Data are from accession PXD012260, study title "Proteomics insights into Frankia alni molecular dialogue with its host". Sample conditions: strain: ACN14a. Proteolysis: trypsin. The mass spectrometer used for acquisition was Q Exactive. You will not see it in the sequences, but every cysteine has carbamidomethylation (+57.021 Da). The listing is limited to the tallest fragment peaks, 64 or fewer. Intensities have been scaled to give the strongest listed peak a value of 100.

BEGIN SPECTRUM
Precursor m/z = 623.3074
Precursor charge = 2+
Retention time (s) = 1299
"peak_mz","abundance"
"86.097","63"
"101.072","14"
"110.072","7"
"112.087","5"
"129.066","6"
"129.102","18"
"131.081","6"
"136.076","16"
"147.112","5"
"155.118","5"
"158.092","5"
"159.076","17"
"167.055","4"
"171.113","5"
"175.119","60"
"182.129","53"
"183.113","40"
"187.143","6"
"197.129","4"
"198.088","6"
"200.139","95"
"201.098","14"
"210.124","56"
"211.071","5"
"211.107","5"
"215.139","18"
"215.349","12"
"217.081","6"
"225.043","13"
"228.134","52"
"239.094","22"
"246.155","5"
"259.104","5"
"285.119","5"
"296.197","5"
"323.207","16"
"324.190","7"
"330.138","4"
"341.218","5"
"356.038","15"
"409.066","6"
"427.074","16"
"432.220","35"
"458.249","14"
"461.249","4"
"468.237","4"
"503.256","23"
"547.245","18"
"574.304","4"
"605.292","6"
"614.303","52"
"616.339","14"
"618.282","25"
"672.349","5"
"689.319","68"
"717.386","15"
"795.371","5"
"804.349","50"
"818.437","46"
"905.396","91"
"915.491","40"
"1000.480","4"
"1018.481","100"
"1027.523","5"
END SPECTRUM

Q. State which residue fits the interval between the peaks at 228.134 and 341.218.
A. Subtraction gives 113.084, which matches the residue mass of leucine or isoleucine (L/I) (113.084).

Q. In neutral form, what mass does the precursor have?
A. Multiplying (m/z − 1.00728) by 2 gives a neutral mass of 1244.600 Da.

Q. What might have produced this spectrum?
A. QVITDAADQER - 99%

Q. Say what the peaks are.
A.
imm. L/I: 86.097
a(1): 101.072
imm. R-NH3: 112.087
y(1)-NH3: 158.092
y(1): 175.119
int. IT-CO: 187.143
int. IT-H2O: 197.129
a(2): 200.139
b(2)-H2O: 210.124
b(2)-NH3: 211.107
int. IT: 215.139
int. TD: 217.081
b(2): 228.134
b(3)-H2O: 323.207
b(3)-NH3: 324.190
b(3): 341.218
y(3): 432.220
y(4): 547.245
precursor-H2O^2: 614.303
y(5): 618.282
y(6): 689.319
y(7): 804.349
y(8): 905.396
y(9): 1018.481
Probably mixed in: ASGNPTTLGEAAR/2 at m/z 622.81, with b(2) 159.076, y(2) 246.155, b(4) 330.138, y(5) 503.256, y(6) 616.339, y(7) 717.386, y(8) 818.437, y(9) 915.491